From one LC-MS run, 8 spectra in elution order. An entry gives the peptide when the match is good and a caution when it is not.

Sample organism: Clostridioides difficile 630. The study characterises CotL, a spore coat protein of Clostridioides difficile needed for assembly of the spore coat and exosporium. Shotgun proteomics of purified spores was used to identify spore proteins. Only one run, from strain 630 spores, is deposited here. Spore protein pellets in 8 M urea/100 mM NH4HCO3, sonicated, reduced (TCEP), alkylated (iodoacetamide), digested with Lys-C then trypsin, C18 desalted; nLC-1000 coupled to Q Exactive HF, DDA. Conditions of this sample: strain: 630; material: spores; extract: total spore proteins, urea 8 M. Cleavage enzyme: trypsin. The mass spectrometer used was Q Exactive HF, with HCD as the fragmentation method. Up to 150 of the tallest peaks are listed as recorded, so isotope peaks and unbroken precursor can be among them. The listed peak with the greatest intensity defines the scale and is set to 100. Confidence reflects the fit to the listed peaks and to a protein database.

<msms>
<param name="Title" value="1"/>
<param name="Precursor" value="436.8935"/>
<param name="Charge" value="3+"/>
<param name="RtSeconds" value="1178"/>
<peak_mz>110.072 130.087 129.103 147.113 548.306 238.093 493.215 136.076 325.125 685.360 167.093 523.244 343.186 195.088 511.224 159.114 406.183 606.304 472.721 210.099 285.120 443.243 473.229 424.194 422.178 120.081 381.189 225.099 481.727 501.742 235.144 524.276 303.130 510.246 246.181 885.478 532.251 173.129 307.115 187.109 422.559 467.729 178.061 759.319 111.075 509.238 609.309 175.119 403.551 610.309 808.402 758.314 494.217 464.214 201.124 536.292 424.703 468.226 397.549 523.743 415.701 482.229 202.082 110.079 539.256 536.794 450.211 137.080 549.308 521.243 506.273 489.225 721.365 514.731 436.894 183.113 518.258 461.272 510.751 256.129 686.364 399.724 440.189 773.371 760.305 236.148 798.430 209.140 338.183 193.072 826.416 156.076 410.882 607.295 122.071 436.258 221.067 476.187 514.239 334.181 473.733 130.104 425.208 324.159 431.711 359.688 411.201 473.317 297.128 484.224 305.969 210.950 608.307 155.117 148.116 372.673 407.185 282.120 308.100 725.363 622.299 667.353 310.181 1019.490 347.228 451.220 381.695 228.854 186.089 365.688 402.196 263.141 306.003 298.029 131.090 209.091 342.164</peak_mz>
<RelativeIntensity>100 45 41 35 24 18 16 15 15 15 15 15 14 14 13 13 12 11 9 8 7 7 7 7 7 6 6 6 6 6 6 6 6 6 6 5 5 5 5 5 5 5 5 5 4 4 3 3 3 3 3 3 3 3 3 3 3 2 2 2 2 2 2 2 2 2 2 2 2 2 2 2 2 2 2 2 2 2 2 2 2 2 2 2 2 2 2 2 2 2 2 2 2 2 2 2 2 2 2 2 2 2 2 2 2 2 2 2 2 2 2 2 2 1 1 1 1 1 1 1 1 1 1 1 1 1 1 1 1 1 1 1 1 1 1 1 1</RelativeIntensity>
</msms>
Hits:
1. (+43.01)-GHSVSIHSNTVK: 85%
Fragment assignments:
- 147.113: y1
- 246.181: y2
- 347.228: y3
- 461.272: y4
- 548.306: y5
- 685.360: y6
- 343.186: y6^2
- 399.724: y7^2
- 885.478: y8
- 443.243: y8^2
- 536.292: y10^2
- 403.551: y11^3
- 238.093: b2
- 325.125: b3
- 424.194: b4
- 511.224: b5
- 381.189: b7^2
- 424.703: b8^2
- 481.727: b9^2
- 532.251: b10^2
- 129.103: y1-H2O
- 130.087: y1-NH3
- 667.353: y6-H2O
- 334.181: y6-H2O^2
- 307.115: b3-H2O
- 406.183: b4-H2O
- 493.215: b5-H2O
- 606.304: b6-H2O
- 415.701: b8-H2O^2
- 472.721: b9-H2O^2
- 523.244: b10-H2O^2
- 210.099: a2
- 297.128: a3
- 436.894: prec^3
- 159.114: int. SV-CO
- 173.129: int. SI-CO
- 183.113: int. SI-H2O
- 187.109: int. SV
- 201.124: int. SI
- 202.082: int. SN
- 225.099: int. HS
- 285.120: int. SNT-H2O
- 303.130: int. SNT
- 338.183: int. SIH
- 402.196: int. SNTV
- 411.201: int. HSVS
- 440.189: int. HSNT
- 110.072: imm H
- 111.075: imm H isotope
- 130.104: y1-H2O isotope
- 131.090: y1-NH3 isotope
- 148.116: y1 isotope
- 407.185: b4-H2O isotope
- 425.208: b8^2 isotope
- 482.229: b9^2 isotope
- 494.217: b5-H2O isotope
- 523.743: b10-H2O^2 isotope
- 536.794: y10^2 isotope
- 549.308: y5 isotope
- 686.364: y6 isotope

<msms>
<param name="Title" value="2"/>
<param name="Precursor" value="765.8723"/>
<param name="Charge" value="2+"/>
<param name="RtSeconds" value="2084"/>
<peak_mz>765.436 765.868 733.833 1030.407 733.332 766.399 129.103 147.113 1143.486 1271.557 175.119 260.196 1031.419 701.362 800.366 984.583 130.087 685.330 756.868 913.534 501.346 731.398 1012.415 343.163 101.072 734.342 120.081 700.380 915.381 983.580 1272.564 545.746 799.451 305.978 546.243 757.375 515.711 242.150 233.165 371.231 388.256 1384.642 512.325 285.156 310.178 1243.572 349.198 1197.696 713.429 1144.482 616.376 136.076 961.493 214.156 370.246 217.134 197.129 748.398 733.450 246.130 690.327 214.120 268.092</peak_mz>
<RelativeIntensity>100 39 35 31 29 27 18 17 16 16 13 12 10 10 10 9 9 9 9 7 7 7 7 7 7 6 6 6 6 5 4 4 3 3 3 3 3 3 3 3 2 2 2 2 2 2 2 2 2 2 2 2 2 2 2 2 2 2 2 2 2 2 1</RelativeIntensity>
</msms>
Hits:
1. EGIRNDN(+0.98)DDIQIK: 99%
Fragment assignments:
- 147.113: y1
- 260.196: y2
- 388.256: y3
- 501.346: y4
- 616.376: y5
- 731.398: y6
- 701.362: y12^2
- 685.330: b6
- 343.163: b6^2
- 800.366: b7
- 915.381: b8
- 1030.407: b9
- 515.711: b9^2
- 1143.486: b10
- 1271.557: b11
- 1384.642: b12
- 129.103: y1-H2O
- 130.087: y1-NH3
- 370.246: y3-H2O
- 371.231: y3-NH3
- 1012.415: b9-H2O
- 756.868: prec-H2O^2
- 214.156: int. IQ-CO
- 242.150: int. IQ
- 101.072: imm Q
- 757.375: prec-H2O^2 isotope
- 1031.419: b9 isotope
- 1144.482: b10 isotope
- 1272.564: b11 isotope

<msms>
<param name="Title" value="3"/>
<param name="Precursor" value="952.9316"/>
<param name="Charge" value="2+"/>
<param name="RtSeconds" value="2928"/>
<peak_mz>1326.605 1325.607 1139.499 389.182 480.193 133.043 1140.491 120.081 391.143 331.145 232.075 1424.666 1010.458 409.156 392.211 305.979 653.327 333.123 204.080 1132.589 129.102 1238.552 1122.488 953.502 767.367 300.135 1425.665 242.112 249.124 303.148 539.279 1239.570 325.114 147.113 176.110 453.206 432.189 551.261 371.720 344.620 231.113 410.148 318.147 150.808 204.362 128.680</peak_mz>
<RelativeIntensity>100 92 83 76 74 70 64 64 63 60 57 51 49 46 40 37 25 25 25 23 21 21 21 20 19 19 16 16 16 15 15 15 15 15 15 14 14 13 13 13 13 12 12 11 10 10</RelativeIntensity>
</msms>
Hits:
1. FTC(+57.02)AVSVENENNFSGTK selected as M+1: 99%
Fragment assignments:
- 147.113: y1
- 392.211: y4
- 539.279: y5
- 653.327: y6
- 767.367: y7
- 1010.458: y9
- 1139.499: y10
- 1238.552: y11
- 1325.607: y12
- 1424.666: y13
- 249.124: b2
- 409.156: b3
- 480.193: b4
- 129.102: y1-H2O
- 1122.488: y10-NH3
- 231.113: b2-H2O
- 391.143: b3-H2O
- 204.080: int. C(+57.02)A-CO
- 232.075: int. C(+57.02)A
- 331.145: int. C(+57.02)AV
- 333.123: int. TC(+57.02)A
- 432.189: int. TC(+57.02)AV
- 120.081: imm F
- 133.043: imm C(cam)
- 1326.605: y12 isotope
- 1425.665: y13 isotope

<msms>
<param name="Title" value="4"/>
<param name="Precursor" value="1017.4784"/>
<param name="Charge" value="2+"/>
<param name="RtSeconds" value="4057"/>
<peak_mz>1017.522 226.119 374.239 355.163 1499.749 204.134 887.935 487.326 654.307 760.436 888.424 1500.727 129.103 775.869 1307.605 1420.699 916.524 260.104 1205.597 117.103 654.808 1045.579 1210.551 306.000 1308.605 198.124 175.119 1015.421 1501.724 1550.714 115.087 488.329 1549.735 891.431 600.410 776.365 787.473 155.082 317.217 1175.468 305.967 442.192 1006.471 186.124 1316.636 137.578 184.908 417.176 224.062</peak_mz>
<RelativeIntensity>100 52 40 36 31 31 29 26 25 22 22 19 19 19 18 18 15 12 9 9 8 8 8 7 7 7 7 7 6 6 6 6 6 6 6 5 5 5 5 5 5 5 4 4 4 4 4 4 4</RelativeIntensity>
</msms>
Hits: unknown

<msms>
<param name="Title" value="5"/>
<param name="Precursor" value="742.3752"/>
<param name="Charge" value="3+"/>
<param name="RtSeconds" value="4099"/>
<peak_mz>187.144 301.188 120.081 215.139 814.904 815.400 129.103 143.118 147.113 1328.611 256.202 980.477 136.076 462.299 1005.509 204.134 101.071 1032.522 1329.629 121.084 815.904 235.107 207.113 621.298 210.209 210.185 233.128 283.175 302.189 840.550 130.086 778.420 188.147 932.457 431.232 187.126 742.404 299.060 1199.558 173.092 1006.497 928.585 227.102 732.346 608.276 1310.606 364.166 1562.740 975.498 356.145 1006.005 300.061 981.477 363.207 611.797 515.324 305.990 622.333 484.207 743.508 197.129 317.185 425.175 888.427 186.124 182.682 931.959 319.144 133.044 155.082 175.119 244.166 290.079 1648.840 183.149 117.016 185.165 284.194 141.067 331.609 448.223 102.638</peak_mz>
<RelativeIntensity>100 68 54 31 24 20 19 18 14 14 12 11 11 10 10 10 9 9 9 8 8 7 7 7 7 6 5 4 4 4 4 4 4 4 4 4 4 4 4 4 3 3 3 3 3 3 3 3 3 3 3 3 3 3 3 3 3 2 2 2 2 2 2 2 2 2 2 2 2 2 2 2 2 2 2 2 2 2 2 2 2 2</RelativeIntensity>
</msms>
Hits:
1. TIFSFPEEQLGHAHDTLPGK selected as M+1: 99%
Fragment assignments:
- 147.113: y1
- 204.134: y2
- 301.188: y3
- 515.324: y5
- 975.498: y9
- 1032.522: y10
- 814.904: y15^2
- 888.427: y16^2
- 931.959: y17^2
- 215.139: b2
- 129.103: y1-H2O
- 130.086: y1-NH3
- 186.124: y2-H2O
- 283.175: y3-H2O
- 197.129: b2-H2O
- 431.232: b4-H2O
- 187.144: a2
- 155.082: int. PG
- 207.113: int. FS-CO
- 227.102: int. PE
- 235.107: int. FS
- 356.145: int. PEE
- 425.175: int. AHDT
- 484.207: int. PEEQ
- 101.071: imm Q
- 120.081: imm F
- 121.084: imm F isotope
- 188.147: a2 isotope
- 302.189: y3 isotope
- 815.400: y15^2 isotope
- 815.904: y15^2 2nd isotope
- 932.457: y17^2 isotope

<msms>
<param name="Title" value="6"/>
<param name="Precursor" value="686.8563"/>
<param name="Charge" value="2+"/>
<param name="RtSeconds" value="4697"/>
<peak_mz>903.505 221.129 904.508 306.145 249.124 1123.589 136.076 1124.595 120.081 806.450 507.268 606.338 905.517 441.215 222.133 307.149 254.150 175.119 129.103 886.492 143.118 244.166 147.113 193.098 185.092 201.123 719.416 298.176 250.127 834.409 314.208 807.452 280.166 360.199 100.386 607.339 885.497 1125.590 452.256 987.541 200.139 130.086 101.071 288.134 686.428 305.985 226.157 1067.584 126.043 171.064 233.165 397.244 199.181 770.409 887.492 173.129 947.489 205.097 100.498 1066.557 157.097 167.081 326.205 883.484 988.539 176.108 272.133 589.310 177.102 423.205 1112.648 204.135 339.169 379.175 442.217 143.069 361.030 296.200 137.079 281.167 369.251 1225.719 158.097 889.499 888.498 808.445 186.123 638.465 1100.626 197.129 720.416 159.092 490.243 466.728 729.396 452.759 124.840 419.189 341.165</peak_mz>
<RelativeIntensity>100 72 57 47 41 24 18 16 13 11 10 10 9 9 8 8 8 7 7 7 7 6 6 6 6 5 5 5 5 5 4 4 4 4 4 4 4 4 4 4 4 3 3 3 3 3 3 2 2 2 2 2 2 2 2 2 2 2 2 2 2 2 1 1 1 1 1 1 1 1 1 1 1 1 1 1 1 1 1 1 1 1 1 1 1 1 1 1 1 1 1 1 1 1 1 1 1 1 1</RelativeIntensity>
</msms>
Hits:
1. TFGYPSIVFANR selected as M+1: 99%
Fragment assignments:
- 175.119: y1
- 360.199: y3
- 507.268: y4
- 606.338: y5
- 719.416: y6
- 806.450: y7
- 903.505: y8
- 452.256: y8^2
- 1123.589: y10
- 249.124: b2
- 306.145: b3
- 272.133: y2-NH3
- 490.243: y4-NH3
- 589.310: y5-NH3
- 885.497: y8-H2O
- 288.134: b3-H2O
- 221.129: a2
- 157.097: int. PS-CO
- 167.081: int. PS-H2O
- 173.129: int. SI-CO
- 177.102: int. FG-CO
- 185.092: int. PS
- 201.123: int. SI
- 205.097: int. FG
- 280.166: int. PSI-H2O
- 298.176: int. PSI
- 397.244: int. PSIV
- 120.081: imm F
- 136.076: imm Y
- 137.079: imm Y isotope
- 222.133: a2 isotope
- 250.127: b2 isotope
- 281.167: int. PSI-H2O isotope
- 307.149: b3 isotope
- 452.759: y8^2 isotope
- 607.339: y5 isotope
- 720.416: y6 isotope
- 807.452: y7 isotope
- 904.508: y8 isotope
- 905.517: y8 2nd isotope
- 1124.595: y10 isotope
- 1125.590: y10 2nd isotope

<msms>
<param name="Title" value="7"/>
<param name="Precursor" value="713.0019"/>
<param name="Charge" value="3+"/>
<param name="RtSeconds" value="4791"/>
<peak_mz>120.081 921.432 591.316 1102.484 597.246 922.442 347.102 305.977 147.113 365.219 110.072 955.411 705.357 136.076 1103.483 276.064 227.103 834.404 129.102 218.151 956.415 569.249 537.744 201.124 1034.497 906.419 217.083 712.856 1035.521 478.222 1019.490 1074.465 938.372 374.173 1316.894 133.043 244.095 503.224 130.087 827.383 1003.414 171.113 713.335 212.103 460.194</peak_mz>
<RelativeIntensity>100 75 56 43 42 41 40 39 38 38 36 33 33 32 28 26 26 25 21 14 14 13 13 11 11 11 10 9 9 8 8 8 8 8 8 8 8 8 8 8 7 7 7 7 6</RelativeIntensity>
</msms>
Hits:
1. C(+57.02)DAIHPGFGFLSENPEFAK selected as M+1: 99%
Fragment assignments:
- 147.113: y1
- 218.151: y2
- 365.219: y3
- 591.316: y5
- 705.357: y6
- 834.404: y7
- 921.432: y8
- 276.064: b2
- 347.102: b3
- 460.194: b4
- 597.246: b5
- 955.411: b9
- 1102.484: b10
- 129.102: y1-H2O
- 130.087: y1-NH3
- 201.124: y2-NH3
- 133.043: a1
- 569.249: a5
- 212.103: int. NP
- 217.083: int. SE
- 227.103: int. PE
- 244.095: int. EN
- 374.173: int. PEF
- 110.072: imm H
- 120.081: imm F
- 922.442: y8 isotope
- 956.415: b9 isotope
- 1103.483: b10 isotope

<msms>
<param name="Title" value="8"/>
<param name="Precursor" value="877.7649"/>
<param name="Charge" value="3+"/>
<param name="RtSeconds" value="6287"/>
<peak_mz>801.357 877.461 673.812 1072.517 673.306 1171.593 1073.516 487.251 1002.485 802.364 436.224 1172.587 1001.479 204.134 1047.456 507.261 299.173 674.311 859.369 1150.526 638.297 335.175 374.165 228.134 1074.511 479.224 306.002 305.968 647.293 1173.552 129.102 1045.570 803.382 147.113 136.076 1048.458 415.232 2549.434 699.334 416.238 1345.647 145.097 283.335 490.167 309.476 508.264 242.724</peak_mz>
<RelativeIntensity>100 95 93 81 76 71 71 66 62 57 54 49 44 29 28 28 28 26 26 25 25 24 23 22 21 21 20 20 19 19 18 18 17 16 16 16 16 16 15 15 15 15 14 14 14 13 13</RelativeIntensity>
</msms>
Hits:
1. ATSNIC(+57.02)SNQALNALVASIYMATMGK selected as M+2: 98%
Fragment assignments:
- 147.113: y1
- 204.134: y2
- 335.175: y3
- 436.224: y4
- 507.261: y5
- 638.297: y6
- 801.357: y7
- 1001.479: y9
- 1072.517: y10
- 1171.593: y11
- 374.165: b4
- 487.251: b5
- 647.293: b6
- 1047.456: b10
- 129.102: y1-H2O
- 145.097: a2
- 228.134: int. NI
- 299.173: int. ALN
- 136.076: imm Y
- 508.264: y5 isotope
- 802.364: y7 isotope
- 1002.485: y9 isotope
- 1048.458: b10 isotope
- 1073.516: y10 isotope
- 1074.511: y10 2nd isotope
- 1172.587: y11 isotope